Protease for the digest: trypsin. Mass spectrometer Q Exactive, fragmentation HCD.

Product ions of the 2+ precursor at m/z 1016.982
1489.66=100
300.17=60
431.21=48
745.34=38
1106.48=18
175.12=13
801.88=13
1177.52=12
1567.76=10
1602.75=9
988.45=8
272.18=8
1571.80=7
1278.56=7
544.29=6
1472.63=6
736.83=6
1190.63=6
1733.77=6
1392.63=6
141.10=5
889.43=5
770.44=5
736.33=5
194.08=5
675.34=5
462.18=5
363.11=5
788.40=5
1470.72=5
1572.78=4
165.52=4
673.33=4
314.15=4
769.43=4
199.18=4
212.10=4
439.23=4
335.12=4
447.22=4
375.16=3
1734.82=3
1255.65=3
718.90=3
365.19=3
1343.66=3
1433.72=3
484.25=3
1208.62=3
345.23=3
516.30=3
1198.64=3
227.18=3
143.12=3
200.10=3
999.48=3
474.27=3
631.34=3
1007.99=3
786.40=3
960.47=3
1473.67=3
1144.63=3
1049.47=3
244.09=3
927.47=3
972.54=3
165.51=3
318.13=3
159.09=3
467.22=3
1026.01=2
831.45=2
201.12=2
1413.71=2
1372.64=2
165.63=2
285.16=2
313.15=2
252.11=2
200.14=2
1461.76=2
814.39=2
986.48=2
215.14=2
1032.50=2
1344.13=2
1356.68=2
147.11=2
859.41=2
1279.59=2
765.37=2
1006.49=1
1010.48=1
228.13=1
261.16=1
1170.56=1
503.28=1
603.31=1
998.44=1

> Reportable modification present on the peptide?
Yes, specifically carbamidomethylation on C10.

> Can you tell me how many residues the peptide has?
18 residues long.

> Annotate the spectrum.
* 1489.66 = y14
* 300.17 = b2
* 431.21 = b3
* 745.34 = y14^2+
* 1106.48 = y10
* 175.12 = y1
* 801.88 = y15^2+
* 1177.52 = y11
* 1602.75 = y15
* 272.18 = a2
* 1278.56 = y12
* 544.29 = b4
* 1472.63 = y14-NH3
* 736.83 = y14-NH3^2+
* 1733.77 = y16
* 889.43 = y8
* 736.33 = y14-H2O^2+
* 212.10 = int PN
* 345.23 = y3
* 516.30 = a4
* 474.27 = y4
* 1049.47 = y9
* 927.47 = b8
* 318.13 = int WM
* 159.09 = immonium W
* 313.15 = int PNT
* 603.31 = y5

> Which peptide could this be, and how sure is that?
IWMLPNTAGC(cam)TNAEEAVR - confident, 99%

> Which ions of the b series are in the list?
b2, b3, b4 and b8.

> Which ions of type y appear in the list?
y1, y3, y4, y5, y8, y9, y10, y11, y12, y14, y15 and y16.

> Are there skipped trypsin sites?
It has none.